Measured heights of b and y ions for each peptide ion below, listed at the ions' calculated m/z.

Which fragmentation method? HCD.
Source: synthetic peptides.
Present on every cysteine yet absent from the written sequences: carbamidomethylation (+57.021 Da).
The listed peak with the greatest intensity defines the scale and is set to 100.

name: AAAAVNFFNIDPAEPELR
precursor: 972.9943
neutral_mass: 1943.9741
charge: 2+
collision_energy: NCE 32
x: [143.081, 175.119, 214.119, 285.156, 288.203, 384.224, 498.267, 514.298, 643.341, 645.336, 714.378, 792.404, 811.431, 906.447, 926.458, 1019.531, 1039.542, 1153.585, 1300.653, 1447.722, 1561.765, 1660.833]
y: [5, 4, 23, 24, 9, 5, 2, 38, 4, 5, 2, 1, 100, 1, 21, 2, 8, 17, 22, 10, 17, 3]
label: ["b2", "y1", "b3", "b4", "y2", "b5", "b6", "y4", "y5", "b7", "y6", "b8", "y7", "b9", "y8", "b10", "y9", "y10", "y11", "y12", "y13", "y14"]

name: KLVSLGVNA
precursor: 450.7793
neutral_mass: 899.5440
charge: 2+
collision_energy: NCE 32
x: [204.098, 242.186, 299.700, 303.166, 341.255, 360.188, 428.287, 541.371, 598.392, 697.461, 811.504]
y: [48, 8, 2, 1, 27, 2, 15, 17, 100, 47, 7]
label: ["y2", "b2", "b6++", "y3", "b3", "y4", "b4", "b5", "b6", "b7", "b8"]

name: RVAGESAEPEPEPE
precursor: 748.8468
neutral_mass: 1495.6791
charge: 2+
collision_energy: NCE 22
x: [245.113, 471.209, 513.278, 562.273, 626.794, 671.347, 675.320, 697.304, 800.390, 826.346, 1026.485, 1252.580]
y: [100, 27, 2, 1, 6, 3, 2, 16, 22, 2, 32, 46]
label: ["y2", "y4", "b5", "b11++", "b12++", "b7", "b13++", "y6", "b8", "y7", "b10", "b12"]

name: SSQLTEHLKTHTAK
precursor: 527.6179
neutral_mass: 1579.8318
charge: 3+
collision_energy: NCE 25
x: [147.113, 175.071, 218.150, 303.130, 399.745, 416.214, 468.275, 532.796, 557.304, 583.320, 639.862, 685.399, 703.891, 717.870, 747.407, 798.483]
y: [3, 19, 1, 8, 2, 4, 6, 8, 3, 54, 100, 3, 76, 5, 13, 1]
label: ["y1", "b2", "y2", "b3", "y7++", "b4", "y8++", "y9++", "y5", "y10++", "y11++", "y6", "y12++", "b13++", "y13++", "y7"]

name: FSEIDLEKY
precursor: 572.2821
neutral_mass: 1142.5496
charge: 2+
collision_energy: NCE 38
x: [182.081, 235.108, 310.176, 364.150, 439.219, 477.234, 552.303, 592.261, 667.330, 780.414, 909.456, 996.488]
y: [11, 37, 100, 12, 27, 2, 22, 4, 32, 18, 15, 26]
label: ["y1", "b2", "y2", "b3", "y3", "b4", "y4", "b5", "y5", "y6", "y7", "y8"]

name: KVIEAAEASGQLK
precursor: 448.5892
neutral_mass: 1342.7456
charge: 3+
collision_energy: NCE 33
x: [147.113, 228.171, 235.652, 260.197, 266.658, 271.171, 302.177, 306.689, 341.255, 388.255, 445.277, 470.297, 532.309, 541.334, 603.346, 612.372, 732.389, 741.414, 803.426, 812.451]
y: [24, 5, 3, 42, 16, 3, 4, 2, 14, 7, 55, 22, 100, 68, 74, 43, 21, 23, 2, 3]
label: ["y1", "b2", "b4++", "y2", "y5++", "b5++", "y6++", "b6++", "b3", "y3", "y4", "b4", "y5", "b5", "y6", "b6", "y7", "b7", "y8", "b8"]

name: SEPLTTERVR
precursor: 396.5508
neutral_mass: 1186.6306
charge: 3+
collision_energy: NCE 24
x: [175.119, 217.082, 381.217, 437.759, 486.285]
y: [2, 10, 8, 9, 100]
label: ["y1", "b2", "y6++", "y7++", "y8++"]

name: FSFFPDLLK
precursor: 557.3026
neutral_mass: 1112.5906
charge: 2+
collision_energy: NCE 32
x: [147.113, 235.108, 260.197, 293.184, 366.718, 373.281, 382.176, 440.252, 488.308, 585.361, 732.429, 879.497, 966.529]
y: [6, 36, 7, 3, 2, 13, 7, 2, 4, 100, 46, 49, 35]
label: ["y1", "b2", "y2", "y5++", "y6++", "y3", "b3", "y7++", "y4", "y5", "y6", "y7", "y8"]

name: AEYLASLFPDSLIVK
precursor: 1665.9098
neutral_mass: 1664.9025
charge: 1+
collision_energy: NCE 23
x: [559.381, 748.388, 771.461, 895.456, 918.529, 1031.614, 1118.646, 1189.683, 1302.767, 1307.652, 1420.736, 1465.830, 1519.804]
y: [51, 11, 100, 27, 33, 8, 12, 7, 6, 10, 22, 9, 28]
label: ["y5", "b7", "y7", "b8", "y8", "y9", "y10", "y11", "y12", "b12", "b13", "y13", "b14"]

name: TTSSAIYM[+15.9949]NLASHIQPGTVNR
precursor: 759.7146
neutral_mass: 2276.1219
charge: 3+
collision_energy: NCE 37
x: [175.119, 203.103, 289.162, 388.230, 448.204, 511.281, 546.299, 554.797, 590.315, 643.352, 646.857, 703.879, 771.411, 777.396, 858.928, 884.495, 915.470, 1021.554, 1038.021, 1108.586, 1179.623, 1292.707, 1406.750]
y: [14, 28, 7, 4, 4, 6, 7, 5, 4, 100, 3, 8, 43, 4, 12, 34, 3, 22, 4, 35, 34, 10, 10]
label: ["y1", "b2", "y2", "y3", "b5", "y9++", "y5", "y10++", "y11++", "y6", "y12++", "y13++", "y7", "y14++", "y15++", "y8", "y16++", "y9", "y19++", "y10", "y11", "y12", "y13"]